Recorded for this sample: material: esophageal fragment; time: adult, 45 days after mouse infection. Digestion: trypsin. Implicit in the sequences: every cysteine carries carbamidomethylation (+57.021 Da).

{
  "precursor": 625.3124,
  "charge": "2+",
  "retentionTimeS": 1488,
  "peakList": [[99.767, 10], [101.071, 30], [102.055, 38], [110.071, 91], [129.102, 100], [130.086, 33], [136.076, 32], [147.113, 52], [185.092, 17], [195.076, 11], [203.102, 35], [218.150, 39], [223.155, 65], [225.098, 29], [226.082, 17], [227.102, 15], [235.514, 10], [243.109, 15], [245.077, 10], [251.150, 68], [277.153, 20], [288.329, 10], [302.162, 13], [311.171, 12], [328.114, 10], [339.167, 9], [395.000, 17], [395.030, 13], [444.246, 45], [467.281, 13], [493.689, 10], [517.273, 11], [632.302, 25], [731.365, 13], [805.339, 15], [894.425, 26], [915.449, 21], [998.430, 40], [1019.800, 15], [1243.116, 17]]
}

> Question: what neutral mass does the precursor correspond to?
Applying (m/z − 1.00728) × 2 yields 1248.610 Da.

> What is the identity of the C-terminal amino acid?
Residue: lysine (K).

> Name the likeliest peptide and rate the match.
QNIYVDNQQK - high, 99%

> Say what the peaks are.
m/z 147.113: y1
m/z 517.273: y4
m/z 632.302: y5
m/z 731.365: y6
m/z 894.425: y7
m/z 243.109: b2
m/z 129.102: y1-H2O
m/z 130.086: y1-NH3
m/z 225.098: b2-H2O
m/z 226.082: b2-NH3
m/z 339.167: b3-NH3
m/z 101.071: a1
m/z 136.076: imm(Y)

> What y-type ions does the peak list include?
y1, y4, y5, y6 and y7.